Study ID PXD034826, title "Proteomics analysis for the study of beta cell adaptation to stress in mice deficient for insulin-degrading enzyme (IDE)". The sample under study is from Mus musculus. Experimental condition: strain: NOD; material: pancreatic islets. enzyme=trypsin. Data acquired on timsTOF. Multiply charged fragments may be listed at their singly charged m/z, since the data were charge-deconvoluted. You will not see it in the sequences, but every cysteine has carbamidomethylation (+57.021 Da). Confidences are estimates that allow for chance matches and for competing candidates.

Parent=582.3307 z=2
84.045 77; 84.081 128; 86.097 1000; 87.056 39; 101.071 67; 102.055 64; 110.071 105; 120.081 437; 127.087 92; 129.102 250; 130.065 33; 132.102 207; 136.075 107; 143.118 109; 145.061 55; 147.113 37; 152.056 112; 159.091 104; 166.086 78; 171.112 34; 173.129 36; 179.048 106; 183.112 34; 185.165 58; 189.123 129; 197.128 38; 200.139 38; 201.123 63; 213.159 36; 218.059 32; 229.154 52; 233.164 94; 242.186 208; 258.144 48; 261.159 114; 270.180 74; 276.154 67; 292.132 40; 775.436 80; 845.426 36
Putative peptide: KEVLASFISGL
How sure: weak, 55%
Alternatives: none in contention
What each peak is:
immonium E-H2O 84.045
immonium K-NH3 84.081
immonium L/I 86.097
immonium E 102.055
immonium F 120.081
y1 132.102
int(SG) 145.061
y2-H2O 171.112
int(IS-CO) 173.129
int(IS-H2O) 183.112
int(VL-CO) 185.165
y2 189.123
int(IS) 201.123
int(VL) 213.159
int(FI-CO) 233.164
b2 258.144
int(FI) 261.159
y3 276.154
b7 775.436